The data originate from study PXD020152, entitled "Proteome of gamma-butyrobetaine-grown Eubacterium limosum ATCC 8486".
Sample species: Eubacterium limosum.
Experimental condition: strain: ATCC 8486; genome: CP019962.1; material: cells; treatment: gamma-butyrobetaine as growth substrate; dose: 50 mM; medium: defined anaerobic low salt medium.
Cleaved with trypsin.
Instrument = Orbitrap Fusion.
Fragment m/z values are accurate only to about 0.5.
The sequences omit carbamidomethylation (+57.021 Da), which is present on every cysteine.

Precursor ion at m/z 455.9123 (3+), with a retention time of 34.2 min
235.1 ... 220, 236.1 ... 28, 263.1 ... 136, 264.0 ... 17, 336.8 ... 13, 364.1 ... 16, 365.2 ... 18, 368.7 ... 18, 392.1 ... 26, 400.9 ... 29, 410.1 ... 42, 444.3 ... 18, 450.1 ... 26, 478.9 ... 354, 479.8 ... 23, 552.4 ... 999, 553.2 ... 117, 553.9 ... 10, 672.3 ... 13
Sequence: DFFGVKPEWLK, 0.99
PTMs: none
Formula: C68H96N14O16
Theoretical neutral mass: 1364.7129 Da
Mass error: +1.6 ppm
Matched intensity: 84%
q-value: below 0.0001
Neutral mass: 1364.715 Da
Residues the ladder does not order: D1-F2, G4-V5, P7-K11
Matched peaks: 235.1 (a2), 263.1 (b2), 400.9 (y6(2+)), 410.1 (b3), 478.9 (y8(2+)), 552.4 (y9(2+)), 672.3 (y5)